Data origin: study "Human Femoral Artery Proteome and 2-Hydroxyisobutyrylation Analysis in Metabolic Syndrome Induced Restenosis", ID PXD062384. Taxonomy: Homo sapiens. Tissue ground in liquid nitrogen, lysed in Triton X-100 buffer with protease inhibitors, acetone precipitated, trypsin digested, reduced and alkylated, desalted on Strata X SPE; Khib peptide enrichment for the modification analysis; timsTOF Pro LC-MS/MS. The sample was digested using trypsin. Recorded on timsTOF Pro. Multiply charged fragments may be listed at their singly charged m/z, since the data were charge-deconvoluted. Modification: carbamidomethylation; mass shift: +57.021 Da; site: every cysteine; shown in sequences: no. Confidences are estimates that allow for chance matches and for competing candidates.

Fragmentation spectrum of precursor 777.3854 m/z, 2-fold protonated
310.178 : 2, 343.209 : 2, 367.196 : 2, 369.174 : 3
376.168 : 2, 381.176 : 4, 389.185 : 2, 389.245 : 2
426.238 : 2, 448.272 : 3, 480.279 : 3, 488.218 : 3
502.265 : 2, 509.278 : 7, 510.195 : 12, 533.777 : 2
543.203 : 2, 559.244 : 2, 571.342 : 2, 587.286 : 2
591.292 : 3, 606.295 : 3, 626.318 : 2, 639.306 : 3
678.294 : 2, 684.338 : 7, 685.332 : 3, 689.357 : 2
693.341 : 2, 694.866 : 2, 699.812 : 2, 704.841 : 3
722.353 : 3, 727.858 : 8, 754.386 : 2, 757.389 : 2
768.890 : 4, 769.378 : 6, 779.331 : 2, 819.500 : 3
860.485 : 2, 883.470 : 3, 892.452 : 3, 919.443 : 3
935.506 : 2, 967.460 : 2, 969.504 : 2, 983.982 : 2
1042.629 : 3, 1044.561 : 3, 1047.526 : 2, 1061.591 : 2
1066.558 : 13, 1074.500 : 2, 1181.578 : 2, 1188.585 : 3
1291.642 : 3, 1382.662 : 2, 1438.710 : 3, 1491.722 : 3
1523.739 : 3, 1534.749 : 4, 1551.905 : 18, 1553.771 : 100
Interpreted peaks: -
Sequence: no peptide assigned
Measured neutral mass: 1552.756 Da